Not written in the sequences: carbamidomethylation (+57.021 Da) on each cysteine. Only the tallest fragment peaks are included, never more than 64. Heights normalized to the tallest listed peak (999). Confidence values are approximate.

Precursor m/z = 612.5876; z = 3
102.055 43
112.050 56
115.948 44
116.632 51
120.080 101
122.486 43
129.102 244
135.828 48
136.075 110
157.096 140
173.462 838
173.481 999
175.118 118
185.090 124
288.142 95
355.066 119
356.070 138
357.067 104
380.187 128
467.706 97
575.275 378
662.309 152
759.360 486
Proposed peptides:
- TS[Phospho]SKESS[Phospho]PIPSPTSDR - very weak, 25%
- TSS[Phospho]KESS[Phospho]PIPSPTSDR - very weak, 20%
- TSSKES[Phospho]S[Phospho]PIPSPTSDR - very weak, 20%
- T[Phospho]SSKESS[Phospho]PIPSPTSDR - very weak, 5%
Localization is not certain.
Measured neutral mass: 1834.741 Da
Assigned peaks (best match): Imm-E at 102.055 | y(1)+ at 175.118 | y(5)++ at 288.142 | y(7)++ at 380.187 | y(5)+ at 575.275 | y(6)+ at 662.309 | y(7)+ at 759.360

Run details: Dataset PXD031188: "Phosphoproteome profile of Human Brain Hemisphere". Sample source (organism): Homo sapiens. Recorded for this sample: material: brain, frontal cortex; hemisphere: left; extract: TiO2 phosphopeptide enrichment. The proteins underwent trypsin digestion. The instrument in this experiment was Orbitrap Fusion; ions were fragmented by HCD.